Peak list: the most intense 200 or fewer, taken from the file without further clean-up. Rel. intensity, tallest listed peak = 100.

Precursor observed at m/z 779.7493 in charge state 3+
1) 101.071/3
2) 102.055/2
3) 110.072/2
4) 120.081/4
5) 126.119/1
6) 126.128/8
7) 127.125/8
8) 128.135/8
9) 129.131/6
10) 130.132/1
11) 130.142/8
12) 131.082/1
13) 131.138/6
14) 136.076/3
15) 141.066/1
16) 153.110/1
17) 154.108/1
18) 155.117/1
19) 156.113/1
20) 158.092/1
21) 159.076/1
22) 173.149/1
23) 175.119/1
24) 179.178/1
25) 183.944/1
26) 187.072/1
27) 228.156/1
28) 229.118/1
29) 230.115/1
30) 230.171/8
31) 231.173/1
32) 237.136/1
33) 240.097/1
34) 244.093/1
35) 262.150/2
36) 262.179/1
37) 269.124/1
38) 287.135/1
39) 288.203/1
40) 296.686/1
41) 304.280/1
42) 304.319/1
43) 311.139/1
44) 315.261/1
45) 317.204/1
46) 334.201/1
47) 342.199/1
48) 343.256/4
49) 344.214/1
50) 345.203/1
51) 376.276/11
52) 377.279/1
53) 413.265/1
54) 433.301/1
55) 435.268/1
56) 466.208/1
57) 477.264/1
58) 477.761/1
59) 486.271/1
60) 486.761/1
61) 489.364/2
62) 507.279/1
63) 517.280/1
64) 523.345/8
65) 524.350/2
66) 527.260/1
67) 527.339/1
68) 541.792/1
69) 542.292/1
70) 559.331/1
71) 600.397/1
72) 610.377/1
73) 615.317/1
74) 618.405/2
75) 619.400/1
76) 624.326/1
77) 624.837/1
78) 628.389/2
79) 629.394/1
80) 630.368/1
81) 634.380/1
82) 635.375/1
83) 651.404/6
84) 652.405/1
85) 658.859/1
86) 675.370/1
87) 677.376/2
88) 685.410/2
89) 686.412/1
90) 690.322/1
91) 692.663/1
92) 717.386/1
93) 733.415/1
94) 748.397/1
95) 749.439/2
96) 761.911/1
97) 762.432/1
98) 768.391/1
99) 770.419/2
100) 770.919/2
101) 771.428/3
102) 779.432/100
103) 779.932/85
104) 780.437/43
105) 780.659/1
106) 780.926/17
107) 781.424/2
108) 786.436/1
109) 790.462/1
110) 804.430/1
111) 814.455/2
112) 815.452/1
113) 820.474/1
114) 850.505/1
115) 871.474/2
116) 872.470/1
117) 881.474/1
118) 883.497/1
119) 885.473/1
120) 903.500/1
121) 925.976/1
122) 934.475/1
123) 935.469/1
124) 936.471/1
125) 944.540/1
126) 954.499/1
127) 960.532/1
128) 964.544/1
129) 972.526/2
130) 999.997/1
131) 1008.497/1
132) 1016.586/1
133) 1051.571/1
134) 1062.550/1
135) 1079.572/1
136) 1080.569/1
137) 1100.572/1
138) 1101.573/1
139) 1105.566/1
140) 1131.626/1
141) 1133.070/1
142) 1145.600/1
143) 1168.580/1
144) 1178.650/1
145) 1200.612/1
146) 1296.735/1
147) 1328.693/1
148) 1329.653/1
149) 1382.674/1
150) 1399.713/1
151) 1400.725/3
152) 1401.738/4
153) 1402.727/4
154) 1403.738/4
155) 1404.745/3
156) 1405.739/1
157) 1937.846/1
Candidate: (+229.16)-SEALSSVLDQEEAMEIK(+229.16)
Assignment confidence: 99%
PTMs: a TMT 6/10/11-plex tag on the N-terminus and a TMT 6/10/11-plex tag on K17
Elemental formula: C94[13C]8H171N21[15N]2O36S
Theoretical neutral mass: 2336.2187 Da
Intensity explained: 18%
Bond coverage: 13 of 16
Taxon: Rattus norvegicus
Order not fixed by the main ion series: E2-A3, Q10-E12
Fragment annotation: 101.071 = imm. Q, 102.055 = imm. E, 126.119 = tag reporter, 126.128 = tag reporter, 127.125 = tag reporter, 128.135 = tag reporter, 129.131 = tag reporter, 130.132 = tag reporter, 130.142 = tag reporter, 131.138 = tag reporter, 230.171 = intact tag, 231.173 = intact tag iso1, 317.204 = b1, 376.276 = y1, 377.279 = y1 iso1, 489.364 = y2, 517.280 = b3, 600.397 = y3-H2O, 618.405 = y3, 630.368 = b4, 717.386 = b5, 749.439 = y4, 786.436 = b6-H2O, 804.430 = b6, 820.474 = y5, 885.473 = b7-H2O, 903.500 = b7, 1016.586 = b8, 1131.626 = b9
Likely co-fragmented peptide: (+229.16)-LPSTGEGTQFYLFEHVDNAQQFK(+229.16) [z=4] - 523.345 = y2, 527.339 = b3, 628.389 = b4, 651.404 = y3, 685.410 = b5, 814.455 = b6, 850.505 = y5, 871.474 = b7, 964.544 = y6, 972.526 = b8, 1079.572 = y7

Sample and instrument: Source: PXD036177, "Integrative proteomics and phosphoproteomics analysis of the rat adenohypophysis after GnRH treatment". The material is from Rattus norvegicus. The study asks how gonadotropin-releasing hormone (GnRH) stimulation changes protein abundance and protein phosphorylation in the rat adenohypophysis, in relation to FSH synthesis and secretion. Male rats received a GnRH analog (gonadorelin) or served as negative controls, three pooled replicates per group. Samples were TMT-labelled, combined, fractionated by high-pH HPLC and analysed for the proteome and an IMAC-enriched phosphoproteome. Conditions of this sample: material: adenohypophysis; multiplexed conditions: negative control and GnRH (gonadorelin) treated. The peptides result from digestion with trypsin. Note that the data were acquired on Q Exactive HF with HCD fragmentation.